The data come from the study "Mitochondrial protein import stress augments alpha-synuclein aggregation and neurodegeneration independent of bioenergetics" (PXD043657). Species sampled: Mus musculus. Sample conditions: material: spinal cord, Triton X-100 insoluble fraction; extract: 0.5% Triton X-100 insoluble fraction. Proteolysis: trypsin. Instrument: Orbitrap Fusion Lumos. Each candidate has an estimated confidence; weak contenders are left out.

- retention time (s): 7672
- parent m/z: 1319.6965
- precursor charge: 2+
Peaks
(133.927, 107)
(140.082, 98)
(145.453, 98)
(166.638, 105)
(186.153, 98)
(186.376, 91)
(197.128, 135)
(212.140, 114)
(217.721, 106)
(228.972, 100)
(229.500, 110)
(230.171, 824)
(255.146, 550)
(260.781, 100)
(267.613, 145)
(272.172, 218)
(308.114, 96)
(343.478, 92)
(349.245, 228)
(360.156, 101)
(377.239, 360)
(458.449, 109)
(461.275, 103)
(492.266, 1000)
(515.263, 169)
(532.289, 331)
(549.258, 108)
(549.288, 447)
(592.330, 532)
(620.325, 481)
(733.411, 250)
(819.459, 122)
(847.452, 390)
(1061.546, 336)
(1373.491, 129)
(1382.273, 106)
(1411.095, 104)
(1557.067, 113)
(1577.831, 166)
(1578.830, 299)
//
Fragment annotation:
| m/z | ion |
|---|---|
| 272.172 | y2 |
| 532.289 | y4 |
| 1577.831 | y13 |
| 377.239 | b1 |
| 492.266 | b2 |
| 549.288 | b3 |
| 620.325 | b4 |
| 733.411 | b5 |
| 847.452 | b6 |
| 1061.546 | b8 |
| 255.146 | y2-NH3 |
| 515.263 | y4-NH3 |
| 349.245 | a1 |
| 592.330 | a4 |
| 819.459 | a6 |
| 197.128 | internal VP |
| 230.171 | whole tag |
| 1578.830 | y13 M+1 |
Best hit: (+229.16)-FDGALNVDLTEFQTNLVPYPR [90%]
PTMs: a TMT 6/10/11-plex tag on the N-terminus | Elemental formula: C118[13C]4H185N28[15N]O36 | Monoisotopic mass: 2637.3642 Da | Error: +5.4 ppm | Cleavages seen: 9 of 20